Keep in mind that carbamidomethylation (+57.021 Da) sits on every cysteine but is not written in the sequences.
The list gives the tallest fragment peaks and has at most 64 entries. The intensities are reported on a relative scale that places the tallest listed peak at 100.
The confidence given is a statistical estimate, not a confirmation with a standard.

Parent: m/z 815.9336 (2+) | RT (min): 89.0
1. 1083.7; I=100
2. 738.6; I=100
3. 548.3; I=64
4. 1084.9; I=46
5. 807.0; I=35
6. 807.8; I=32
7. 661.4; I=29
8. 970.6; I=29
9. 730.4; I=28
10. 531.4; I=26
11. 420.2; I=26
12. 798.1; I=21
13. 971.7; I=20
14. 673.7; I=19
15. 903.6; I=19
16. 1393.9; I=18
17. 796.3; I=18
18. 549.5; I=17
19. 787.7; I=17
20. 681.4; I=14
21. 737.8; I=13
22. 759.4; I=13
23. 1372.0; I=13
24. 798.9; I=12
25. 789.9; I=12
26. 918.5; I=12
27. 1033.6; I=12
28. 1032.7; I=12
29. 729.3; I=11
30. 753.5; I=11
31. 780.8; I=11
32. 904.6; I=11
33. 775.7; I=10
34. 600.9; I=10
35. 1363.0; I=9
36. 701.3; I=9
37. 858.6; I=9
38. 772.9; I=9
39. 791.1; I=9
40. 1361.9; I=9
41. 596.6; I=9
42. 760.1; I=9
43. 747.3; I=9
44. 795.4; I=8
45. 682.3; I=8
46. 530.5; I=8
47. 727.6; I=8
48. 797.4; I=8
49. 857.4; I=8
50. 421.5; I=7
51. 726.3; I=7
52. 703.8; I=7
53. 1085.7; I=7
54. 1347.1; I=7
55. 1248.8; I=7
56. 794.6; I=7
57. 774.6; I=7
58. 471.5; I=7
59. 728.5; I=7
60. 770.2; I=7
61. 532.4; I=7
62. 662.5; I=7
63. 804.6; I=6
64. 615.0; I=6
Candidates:
#1 [Carbamyl]-LINSQEELIQCLK | 90%
Modifications: carbamylation on the N-terminus | Elemental formula: C69H119N19O24S | Calculated mass: 1629.8396 Da | Share of listed intensity explained: 43% | Cleavages seen: 8 of 12 | Organism: Mus musculus | Observed mass: 1629.853 Da | Order taken from the database: L1-I2, N3-S4, C11-K13
Peak identities: 420.2 y3; 471.5 b4; 530.5 y4-H2O; 548.3 y4; 549.5 y4 M+1; 661.4 y5; 662.5 y5 M+1; 681.4 y11(2+); 774.6 y6; 807.0 p-H2O(2+); 857.4 b7; 903.6 y7; 904.6 y7 M+1; 970.6 b8; 971.7 b8 M+1; 1032.7 y8; 1083.7 b9; 1084.9 b9 M+1

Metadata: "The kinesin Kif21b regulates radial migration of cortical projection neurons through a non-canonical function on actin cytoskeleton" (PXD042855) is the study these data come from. The sample was prepared from Mus musculus. Recorded for this sample: material: brain cortex; time: embryonic day 18. Enzymatic digestion was performed using trypsin. These are CID spectra acquired on Orbitrap Exploris 480. Expect fragment mass errors of up to 0.5 m/z.